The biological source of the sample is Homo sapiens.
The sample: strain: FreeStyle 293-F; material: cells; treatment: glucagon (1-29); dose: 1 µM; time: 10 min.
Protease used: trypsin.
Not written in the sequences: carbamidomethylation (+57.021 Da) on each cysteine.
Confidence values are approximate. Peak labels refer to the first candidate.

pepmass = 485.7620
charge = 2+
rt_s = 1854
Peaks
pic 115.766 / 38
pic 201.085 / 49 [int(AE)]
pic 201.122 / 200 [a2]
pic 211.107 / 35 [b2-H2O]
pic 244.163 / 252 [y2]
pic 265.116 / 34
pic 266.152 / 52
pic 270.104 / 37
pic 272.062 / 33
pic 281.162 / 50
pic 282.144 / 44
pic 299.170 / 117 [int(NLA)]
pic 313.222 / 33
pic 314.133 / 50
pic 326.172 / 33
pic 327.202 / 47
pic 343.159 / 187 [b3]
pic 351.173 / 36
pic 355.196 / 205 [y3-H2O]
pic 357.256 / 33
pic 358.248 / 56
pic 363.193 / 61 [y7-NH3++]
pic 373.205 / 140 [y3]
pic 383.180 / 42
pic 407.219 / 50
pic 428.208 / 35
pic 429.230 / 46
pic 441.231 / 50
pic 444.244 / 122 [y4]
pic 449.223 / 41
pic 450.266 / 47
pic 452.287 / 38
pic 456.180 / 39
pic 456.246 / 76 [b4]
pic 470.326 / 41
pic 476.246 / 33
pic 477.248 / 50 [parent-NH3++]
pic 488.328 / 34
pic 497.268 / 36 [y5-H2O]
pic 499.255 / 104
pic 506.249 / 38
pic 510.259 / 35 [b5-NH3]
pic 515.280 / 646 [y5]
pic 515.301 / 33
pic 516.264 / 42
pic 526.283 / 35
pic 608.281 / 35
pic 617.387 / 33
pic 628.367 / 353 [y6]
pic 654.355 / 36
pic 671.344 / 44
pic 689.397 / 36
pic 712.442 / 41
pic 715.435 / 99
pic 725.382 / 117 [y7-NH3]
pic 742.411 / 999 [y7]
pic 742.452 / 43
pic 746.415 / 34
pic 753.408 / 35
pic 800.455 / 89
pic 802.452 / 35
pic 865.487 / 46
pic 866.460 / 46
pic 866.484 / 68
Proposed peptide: DINLAAEPK [confident, 99%]
Mods: none
Formula: C42H71N11O15
Calculated monoisotopic mass: 969.5131 Da
Cleavages seen: 6 of 8
Precursor neutral mass: 969.509 Da